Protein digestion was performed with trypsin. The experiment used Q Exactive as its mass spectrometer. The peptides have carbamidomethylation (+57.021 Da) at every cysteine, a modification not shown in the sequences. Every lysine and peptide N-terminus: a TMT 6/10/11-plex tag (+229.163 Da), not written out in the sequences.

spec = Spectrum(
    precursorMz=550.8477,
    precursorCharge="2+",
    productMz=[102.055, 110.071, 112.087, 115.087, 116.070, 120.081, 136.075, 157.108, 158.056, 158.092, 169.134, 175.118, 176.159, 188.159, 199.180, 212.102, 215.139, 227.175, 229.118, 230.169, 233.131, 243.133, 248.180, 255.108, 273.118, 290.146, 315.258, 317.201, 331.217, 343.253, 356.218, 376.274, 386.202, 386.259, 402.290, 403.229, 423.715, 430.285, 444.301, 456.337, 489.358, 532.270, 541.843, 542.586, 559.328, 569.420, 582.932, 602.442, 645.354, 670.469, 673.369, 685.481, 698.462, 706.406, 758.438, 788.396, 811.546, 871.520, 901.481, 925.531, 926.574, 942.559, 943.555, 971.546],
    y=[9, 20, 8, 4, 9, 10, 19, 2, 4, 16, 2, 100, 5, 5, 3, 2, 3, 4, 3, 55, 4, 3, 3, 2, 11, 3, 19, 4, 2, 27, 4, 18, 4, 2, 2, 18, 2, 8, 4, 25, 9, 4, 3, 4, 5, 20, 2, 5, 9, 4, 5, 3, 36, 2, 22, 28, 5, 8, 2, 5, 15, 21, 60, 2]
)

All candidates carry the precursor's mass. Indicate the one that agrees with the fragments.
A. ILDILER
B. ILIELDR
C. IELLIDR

B, ILIELDR. Count of matched b and y ions: 6 for A, 12 for B and 8 for C.

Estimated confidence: 0.99
Peak assignments: 102.055 imm(E) | 112.087 imm(R-NH3) | 157.108 y1-H2O | 158.092 y1-NH3 | 175.118 y1 | 199.180 internal-LI-CO | 215.139 internal-IE-CO | 227.175 internal-LI | 229.118 internal-LD | 230.169 tag ion | 243.133 internal-IE | 273.118 y2-NH3 | 290.146 y2 | 315.258 a1 | 343.253 b1 | 356.218 internal-LIE | 386.202 y3-NH3 | 403.229 y3 | 456.337 b2 | 532.270 y4 | 541.843 parent-H2O^2+ | 569.420 b3 | 645.354 y5 | 670.469 a4 | 698.462 b4 | 758.438 y6 | 811.546 b5 | 926.574 b6